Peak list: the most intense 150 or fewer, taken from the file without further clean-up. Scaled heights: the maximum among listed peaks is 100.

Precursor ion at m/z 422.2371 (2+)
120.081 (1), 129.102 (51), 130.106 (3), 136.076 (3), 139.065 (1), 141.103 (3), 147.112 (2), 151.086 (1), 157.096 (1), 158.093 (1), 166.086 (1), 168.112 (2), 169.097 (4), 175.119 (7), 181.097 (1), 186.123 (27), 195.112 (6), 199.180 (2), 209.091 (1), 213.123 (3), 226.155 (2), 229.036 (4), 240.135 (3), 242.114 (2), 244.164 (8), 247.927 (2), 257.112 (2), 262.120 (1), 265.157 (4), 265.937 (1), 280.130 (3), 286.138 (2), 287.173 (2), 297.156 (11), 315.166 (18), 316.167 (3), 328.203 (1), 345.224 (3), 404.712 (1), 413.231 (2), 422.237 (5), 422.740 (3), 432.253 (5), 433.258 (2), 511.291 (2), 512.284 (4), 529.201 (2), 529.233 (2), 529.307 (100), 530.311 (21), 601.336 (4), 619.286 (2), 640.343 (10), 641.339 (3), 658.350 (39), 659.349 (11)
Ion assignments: 175.119 y1, 345.224 y3, 432.253 y4, 529.307 y5, 265.157 y5++, 658.350 y6, 186.123 b2, 315.166 b3, 158.093 y1-NH3, 512.284 y5-NH3, 640.343 y6-H2O, 168.112 b2-H2O, 169.097 b2-NH3, 297.156 b3-H2O, 287.173 a3, 413.231 prec-H2O++, 422.237 prec++, 242.114 int PSG, 316.167 b3 isotope, 422.740 prec++ isotope, 433.258 y4 isotope, 530.311 y5 isotope, 659.349 y6 isotope
ID: GKEPSGLR (99%)
Modifications: none
Calculated mass: 842.4610 Da
Precursor mass error: -1.6 ppm
Observed mass: 842.460 Da
Termini: one end was not made by the enzyme

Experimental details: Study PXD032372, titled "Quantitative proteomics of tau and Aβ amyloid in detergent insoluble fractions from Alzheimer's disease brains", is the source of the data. Species of origin: Homo sapiens. The proteins had been digested by trypsin. Tandem mass spectra were obtained on Orbitrap Eclipse by means of HCD fragmentation.